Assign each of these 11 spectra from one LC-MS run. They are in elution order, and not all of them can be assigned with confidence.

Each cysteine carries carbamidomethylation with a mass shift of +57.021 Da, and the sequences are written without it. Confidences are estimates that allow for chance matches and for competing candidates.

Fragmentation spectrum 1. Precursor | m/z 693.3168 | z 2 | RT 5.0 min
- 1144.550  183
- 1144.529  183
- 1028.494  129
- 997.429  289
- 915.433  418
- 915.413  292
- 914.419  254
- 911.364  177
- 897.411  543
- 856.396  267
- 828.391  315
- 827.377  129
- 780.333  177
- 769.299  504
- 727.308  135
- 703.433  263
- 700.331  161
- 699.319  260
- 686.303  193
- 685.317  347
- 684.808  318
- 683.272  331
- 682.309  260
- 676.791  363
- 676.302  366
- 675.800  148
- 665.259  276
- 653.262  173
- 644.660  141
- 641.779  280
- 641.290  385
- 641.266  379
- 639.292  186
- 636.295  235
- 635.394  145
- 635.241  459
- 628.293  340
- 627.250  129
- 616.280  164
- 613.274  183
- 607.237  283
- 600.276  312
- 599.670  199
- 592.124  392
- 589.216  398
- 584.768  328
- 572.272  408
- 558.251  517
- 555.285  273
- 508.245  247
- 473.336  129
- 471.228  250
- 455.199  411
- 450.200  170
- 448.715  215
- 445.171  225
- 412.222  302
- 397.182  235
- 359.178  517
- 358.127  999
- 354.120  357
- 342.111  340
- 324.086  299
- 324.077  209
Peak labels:
* 700.331 = y6
* 828.391 = y7
* 915.413 = y8
* 1028.494 = y9
* 572.272 = y10(2+)
* 636.295 = y11(2+)
* 471.228 = b4
* 558.251 = b5
* 686.303 = b6
* 682.309 = y6-H2O
* 897.411 = y8-H2O
* 684.808 = parent-NH3(2+)
Top candidate: NQDLSQATDHQ(+0.98)K [low, 45%]; NQDLSQ(+0.98)ATDHQK [very low, 20%]; another sequence or form [very low, 35%]
Localization is not certain.

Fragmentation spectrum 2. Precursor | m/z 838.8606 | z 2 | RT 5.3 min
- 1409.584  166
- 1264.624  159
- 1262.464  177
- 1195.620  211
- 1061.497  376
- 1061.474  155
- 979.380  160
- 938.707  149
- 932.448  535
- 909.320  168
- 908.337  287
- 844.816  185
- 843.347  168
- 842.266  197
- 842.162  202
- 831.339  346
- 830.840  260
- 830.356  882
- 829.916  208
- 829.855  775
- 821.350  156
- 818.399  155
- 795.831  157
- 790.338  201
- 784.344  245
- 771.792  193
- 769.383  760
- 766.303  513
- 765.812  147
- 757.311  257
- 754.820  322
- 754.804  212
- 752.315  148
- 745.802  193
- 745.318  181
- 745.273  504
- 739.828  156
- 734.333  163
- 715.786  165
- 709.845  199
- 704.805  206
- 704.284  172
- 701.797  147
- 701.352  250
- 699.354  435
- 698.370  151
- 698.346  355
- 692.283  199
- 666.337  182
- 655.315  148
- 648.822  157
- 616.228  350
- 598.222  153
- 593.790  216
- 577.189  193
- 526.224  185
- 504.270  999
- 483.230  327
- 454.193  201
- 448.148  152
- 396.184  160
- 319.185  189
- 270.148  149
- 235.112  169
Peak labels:
* 504.270 = y5
* 698.346 = y7
* 769.383 = y8
* 932.448 = y9
* 1061.497 = y10
* 704.284 = y13(2+)
* 754.820 = y14(2+)
* 790.338 = y15(2+)
* 270.148 = b3
* 616.228 = b6
* 745.273 = b7
* 908.337 = b8
* 979.380 = b9
* 765.812 = b15(2+)
* 745.802 = y14-H2O(2+)
* 598.222 = b6-H2O
* 757.311 = b15-NH3(2+)
* 829.855 = parent-H2O(2+)
* 830.356 = parent-NH3(2+)
* 448.148 = int TGCE
Top candidate: PATGCEEYAGHGQATK [high, 99%]

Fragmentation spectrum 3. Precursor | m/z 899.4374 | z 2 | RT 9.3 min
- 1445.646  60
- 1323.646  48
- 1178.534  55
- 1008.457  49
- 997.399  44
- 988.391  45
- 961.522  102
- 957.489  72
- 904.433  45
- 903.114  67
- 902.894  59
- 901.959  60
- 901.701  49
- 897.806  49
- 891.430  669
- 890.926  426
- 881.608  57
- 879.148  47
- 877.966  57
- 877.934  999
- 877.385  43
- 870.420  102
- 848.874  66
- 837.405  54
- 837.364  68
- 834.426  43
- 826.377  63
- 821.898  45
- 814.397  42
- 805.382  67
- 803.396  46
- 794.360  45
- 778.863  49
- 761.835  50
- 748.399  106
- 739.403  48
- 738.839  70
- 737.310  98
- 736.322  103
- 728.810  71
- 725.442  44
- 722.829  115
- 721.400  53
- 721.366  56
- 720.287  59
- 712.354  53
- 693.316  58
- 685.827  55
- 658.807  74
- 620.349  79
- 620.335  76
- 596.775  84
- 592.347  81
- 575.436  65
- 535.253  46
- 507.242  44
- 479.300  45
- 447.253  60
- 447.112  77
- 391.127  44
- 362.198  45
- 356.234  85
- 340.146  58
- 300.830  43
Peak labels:
* 447.253 = y3
* 736.322 = y5
* 837.364 = y6
* 1178.534 = y9
* 778.863 = y12(2+)
* 620.349 = b5
* 748.399 = b6
* 961.522 = b8
* 826.377 = b13(2+)
* 592.347 = a5
* 890.926 = parent-NH3(2+)
* 891.430 = parent-NH3(2+) 13C
Top candidate: LQLQHQNVTCEK(+43.01)EK [very low, 35%]; another sequence or form [medium, 65%]

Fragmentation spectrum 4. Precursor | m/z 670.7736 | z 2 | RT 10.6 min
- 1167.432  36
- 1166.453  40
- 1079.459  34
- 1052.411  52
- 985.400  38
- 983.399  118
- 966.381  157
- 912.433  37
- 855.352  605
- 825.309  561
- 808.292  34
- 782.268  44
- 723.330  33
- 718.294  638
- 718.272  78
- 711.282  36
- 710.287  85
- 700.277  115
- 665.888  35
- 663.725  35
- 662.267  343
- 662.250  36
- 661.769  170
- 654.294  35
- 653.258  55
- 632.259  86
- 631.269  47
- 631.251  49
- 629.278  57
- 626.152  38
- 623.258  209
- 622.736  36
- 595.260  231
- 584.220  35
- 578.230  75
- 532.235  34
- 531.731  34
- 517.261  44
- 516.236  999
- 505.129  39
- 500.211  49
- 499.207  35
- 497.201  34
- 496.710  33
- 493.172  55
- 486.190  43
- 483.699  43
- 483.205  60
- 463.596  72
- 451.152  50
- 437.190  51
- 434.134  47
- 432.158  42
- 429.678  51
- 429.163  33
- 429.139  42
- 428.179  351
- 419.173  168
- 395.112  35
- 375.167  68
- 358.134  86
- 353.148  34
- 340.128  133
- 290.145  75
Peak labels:
* 290.145 = y2
* 516.236 = y4
* 631.269 = y5
* 718.294 = y6
* 855.352 = y7
* 428.179 = y7(2+)
* 966.381 = y8
* 483.699 = y8(2+)
* 1079.459 = y9
* 375.167 = b3
* 486.190 = b4
* 623.258 = b5
* 710.287 = b6
* 825.309 = b7
* 1166.453 = b10
* 499.207 = y4-NH3
* 700.277 = y6-H2O
* 419.173 = y7-H2O(2+)
* 531.731 = y9-NH3(2+)
* 808.292 = b7-NH3
* 595.260 = a5
* 661.769 = parent-H2O(2+)
* 662.267 = parent-NH3(2+)
* 451.152 = int Q(-17.03)HSD
* 532.235 = y9-NH3(2+) 13C
Top candidate: CTLQ(-17.03)HSDPEDR [medium, 65%]; another sequence or form [very low, 35%]

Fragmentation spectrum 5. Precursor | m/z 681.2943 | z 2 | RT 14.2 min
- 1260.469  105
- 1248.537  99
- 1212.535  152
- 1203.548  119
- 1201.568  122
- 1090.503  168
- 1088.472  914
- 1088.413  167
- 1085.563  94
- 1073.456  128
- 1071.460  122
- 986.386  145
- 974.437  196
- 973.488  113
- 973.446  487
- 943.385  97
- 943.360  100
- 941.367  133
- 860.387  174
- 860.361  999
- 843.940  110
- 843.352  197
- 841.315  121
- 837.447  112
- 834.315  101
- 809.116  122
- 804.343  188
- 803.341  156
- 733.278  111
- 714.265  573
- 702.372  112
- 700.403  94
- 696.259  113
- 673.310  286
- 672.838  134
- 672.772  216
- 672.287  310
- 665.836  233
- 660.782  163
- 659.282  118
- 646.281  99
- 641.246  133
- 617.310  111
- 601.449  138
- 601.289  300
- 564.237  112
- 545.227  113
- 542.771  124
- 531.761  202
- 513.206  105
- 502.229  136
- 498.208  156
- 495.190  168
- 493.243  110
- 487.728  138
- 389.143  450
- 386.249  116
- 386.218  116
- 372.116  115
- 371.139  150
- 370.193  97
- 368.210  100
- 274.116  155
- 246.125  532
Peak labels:
* 601.289 = y5
* 803.341 = y7
* 860.387 = y8
* 973.446 = y9
* 1088.472 = y10
* 1201.568 = y11
* 274.116 = b2
* 389.143 = b3
* 502.229 = b4
* 646.281 = b6
* 843.352 = y8-NH3
* 1071.460 = y10-NH3
* 371.139 = b3-H2O
* 246.125 = a2
* 672.287 = parent-H2O(2+)
* 672.772 = parent-NH3(2+)
Top candidate: CIDLGSDSEHTK [high, 99%]

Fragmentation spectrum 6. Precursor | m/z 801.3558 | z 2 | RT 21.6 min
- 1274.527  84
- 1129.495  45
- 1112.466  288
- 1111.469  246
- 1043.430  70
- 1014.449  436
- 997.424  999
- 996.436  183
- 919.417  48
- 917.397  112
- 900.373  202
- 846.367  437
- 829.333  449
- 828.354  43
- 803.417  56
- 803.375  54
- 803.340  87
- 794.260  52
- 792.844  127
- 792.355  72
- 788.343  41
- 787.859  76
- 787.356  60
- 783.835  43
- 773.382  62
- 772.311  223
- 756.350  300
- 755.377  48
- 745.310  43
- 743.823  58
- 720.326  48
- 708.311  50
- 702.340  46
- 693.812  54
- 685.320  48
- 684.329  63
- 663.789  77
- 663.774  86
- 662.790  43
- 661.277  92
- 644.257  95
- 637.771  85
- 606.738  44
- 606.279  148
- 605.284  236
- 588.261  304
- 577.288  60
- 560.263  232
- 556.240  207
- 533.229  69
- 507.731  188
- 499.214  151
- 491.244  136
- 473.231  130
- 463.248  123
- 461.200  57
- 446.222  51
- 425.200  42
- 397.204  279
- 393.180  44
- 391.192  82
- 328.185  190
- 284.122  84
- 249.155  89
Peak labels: no ion series assigned
Top candidate: unidentified

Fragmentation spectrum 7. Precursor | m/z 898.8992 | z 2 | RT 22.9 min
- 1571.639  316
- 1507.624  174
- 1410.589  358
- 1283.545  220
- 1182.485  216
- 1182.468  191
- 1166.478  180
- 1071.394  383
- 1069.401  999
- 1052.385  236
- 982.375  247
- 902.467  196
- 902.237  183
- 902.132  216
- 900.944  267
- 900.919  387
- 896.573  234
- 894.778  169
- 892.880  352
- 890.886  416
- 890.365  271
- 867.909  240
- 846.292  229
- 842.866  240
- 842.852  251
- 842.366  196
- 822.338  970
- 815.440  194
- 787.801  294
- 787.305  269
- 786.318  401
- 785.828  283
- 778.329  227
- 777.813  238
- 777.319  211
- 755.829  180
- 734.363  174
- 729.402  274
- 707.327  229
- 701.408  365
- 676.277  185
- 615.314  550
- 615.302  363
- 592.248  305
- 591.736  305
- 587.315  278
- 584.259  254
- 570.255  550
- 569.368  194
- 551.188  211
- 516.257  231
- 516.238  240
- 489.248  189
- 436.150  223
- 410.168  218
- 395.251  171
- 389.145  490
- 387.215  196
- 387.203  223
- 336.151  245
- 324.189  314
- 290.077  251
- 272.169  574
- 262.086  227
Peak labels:
* 272.169 = y2
* 570.255 = y6
* 707.327 = y7
* 822.338 = y8
* 982.375 = y9
* 1069.401 = y10
* 1182.485 = y11
* 591.736 = y11(2+)
* 1410.589 = y13
* 785.828 = y14(2+)
* 842.366 = y15(2+)
* 387.203 = b3
* 516.257 = b4
* 615.314 = b5
* 815.440 = b7
* 1052.385 = y10-NH3
* 777.319 = y14-NH3(2+)
* 1507.624 = b14-H2O
* 587.315 = a5
* 389.145 = int CEV
* 842.866 = y15(2+) 13C
Top candidate: ILCEVLSCDHN(-17.03)GGSPR [medium, 70%]; another sequence or form [very low, 30%]

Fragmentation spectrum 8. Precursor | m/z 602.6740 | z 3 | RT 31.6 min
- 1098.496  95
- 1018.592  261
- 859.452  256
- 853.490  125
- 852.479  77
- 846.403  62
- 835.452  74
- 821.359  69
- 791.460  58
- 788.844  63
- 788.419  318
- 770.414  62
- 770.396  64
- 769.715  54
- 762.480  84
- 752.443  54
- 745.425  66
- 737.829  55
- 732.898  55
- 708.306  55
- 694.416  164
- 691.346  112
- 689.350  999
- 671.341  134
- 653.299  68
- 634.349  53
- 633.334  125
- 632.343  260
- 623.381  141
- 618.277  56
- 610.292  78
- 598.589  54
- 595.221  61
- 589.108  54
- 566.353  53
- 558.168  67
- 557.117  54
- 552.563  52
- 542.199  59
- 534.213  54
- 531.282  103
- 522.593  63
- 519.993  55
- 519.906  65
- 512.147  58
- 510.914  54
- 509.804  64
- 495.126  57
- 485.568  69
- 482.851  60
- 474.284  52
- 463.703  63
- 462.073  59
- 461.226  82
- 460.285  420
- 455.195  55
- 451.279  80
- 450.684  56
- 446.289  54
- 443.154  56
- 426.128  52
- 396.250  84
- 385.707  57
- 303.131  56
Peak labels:
* 531.282 = y5
* 689.350 = y7
* 788.419 = y8
* 859.452 = y9
* 623.381 = b6
* 694.416 = b7
* 474.284 = b10(2+)
* 1018.592 = b11
* 509.804 = b11(2+)
* 671.341 = y7-H2O
* 770.414 = y8-H2O
* 385.707 = y8-H2O(2+)
Top candidate: KPVLGQAGT(-18.01)LAVGTEGGLR [very low, 30%]; another sequence or form [medium, 70%]

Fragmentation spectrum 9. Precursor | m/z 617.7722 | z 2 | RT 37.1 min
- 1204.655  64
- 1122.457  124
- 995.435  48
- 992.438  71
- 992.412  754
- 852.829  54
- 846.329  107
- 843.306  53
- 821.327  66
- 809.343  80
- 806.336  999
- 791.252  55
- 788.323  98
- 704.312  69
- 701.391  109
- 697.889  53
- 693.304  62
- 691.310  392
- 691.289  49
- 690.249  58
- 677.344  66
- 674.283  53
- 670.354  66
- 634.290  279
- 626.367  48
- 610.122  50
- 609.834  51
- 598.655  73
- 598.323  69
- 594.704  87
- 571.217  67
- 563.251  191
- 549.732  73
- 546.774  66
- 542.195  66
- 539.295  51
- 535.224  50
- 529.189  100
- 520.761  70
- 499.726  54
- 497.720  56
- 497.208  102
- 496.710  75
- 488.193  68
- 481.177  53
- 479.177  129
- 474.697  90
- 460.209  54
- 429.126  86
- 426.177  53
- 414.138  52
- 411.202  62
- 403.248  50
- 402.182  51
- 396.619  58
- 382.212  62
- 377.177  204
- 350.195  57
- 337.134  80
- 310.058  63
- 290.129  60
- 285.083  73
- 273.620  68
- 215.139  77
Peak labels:
* 377.177 = y3
* 563.251 = y4
* 634.290 = y5
* 691.310 = y6
* 806.336 = y7
* 992.412 = y8
* 496.710 = y8(2+)
* 674.283 = y6-NH3
* 788.323 = y7-H2O
* 488.193 = y8-NH3(2+)
* 411.202 = b3-H2O
* 215.139 = a2
Top candidate: IEWN(+0.98)GAWSDR [high, 99%]

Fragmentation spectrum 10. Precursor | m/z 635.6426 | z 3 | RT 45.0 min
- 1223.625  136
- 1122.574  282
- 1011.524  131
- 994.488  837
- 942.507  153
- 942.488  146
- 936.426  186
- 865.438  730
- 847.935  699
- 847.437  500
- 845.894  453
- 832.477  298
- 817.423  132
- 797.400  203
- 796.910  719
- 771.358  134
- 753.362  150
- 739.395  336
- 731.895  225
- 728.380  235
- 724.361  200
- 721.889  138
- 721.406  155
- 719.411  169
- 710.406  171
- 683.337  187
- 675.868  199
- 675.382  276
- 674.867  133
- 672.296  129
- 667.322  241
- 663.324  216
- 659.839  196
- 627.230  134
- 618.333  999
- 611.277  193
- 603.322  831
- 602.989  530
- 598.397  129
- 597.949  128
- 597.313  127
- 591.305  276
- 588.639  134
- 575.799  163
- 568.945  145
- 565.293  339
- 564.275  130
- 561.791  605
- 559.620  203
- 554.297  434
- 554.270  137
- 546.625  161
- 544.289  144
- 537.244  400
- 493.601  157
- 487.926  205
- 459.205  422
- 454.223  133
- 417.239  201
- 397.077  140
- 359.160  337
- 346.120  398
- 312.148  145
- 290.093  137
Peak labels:
* 417.239 = y3
* 554.297 = y4
* 683.337 = y5
* 667.322 = y10(2+)
* 845.894 = y13(2+)
* 597.949 = y14(3+)
* 459.205 = b4
* 942.507 = b8
* 865.438 = y7-H3PO4
* 994.488 = y8-H3PO4
* 1122.574 = y9-H3PO4
* 561.791 = y9-H3PO4(2+)
* 618.333 = y10-H3PO4(2+)
* 674.867 = y11-H3PO4(2+)
* 739.395 = y12-H3PO4(2+)
* 796.910 = y13-H3PO4(2+)
* 847.437 = y14-H3PO4(2+)
* 312.148 = b3-H2O
* 554.270 = b5-H2O
* 602.989 = parent-H3PO4(3+)
* 346.120 = int TDE
* 603.322 = parent-H3PO4(3+) 13C
* 847.935 = y14-H3PO4(2+) 13C
Top candidate: LTDEIIKEIS(+79.97)EHEIR [high, 98%]

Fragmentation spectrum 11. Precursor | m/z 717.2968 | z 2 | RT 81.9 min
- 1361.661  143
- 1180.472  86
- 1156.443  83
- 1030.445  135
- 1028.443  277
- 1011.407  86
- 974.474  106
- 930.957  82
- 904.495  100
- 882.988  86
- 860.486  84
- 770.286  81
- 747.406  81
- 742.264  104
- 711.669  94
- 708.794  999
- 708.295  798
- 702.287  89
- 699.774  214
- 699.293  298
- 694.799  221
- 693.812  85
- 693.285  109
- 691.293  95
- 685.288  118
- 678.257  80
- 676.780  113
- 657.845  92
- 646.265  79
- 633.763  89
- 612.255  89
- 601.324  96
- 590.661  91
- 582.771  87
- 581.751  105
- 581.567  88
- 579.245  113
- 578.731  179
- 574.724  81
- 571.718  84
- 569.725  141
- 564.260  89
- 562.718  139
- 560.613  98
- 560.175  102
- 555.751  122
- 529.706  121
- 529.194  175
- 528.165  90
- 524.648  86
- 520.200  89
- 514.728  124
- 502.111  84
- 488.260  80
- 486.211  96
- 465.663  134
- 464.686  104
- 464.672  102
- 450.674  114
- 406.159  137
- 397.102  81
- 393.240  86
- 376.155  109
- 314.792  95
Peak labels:
* 406.159 = y5
* 678.257 = y9
* 486.211 = b4
* 685.288 = b7
* 1028.443 = b12
* 1011.407 = b12-NH3
* 708.295 = parent-H2O(2+)
* 708.794 = parent-NH3(2+)
Top candidate: MEQPGAAASGAGGGSGE [low, 45%]; another sequence or form [low, 55%]

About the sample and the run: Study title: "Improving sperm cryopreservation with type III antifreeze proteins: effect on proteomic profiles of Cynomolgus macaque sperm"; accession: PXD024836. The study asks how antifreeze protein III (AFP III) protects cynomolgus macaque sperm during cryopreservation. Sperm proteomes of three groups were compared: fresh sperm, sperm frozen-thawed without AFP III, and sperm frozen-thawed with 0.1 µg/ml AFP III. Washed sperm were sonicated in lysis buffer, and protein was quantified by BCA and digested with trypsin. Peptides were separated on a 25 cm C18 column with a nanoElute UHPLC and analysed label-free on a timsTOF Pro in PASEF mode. The sample: organism: Macaca fascicularis; material: sperm. The proteins had been digested by trypsin. Recorded on timsTOF Pro.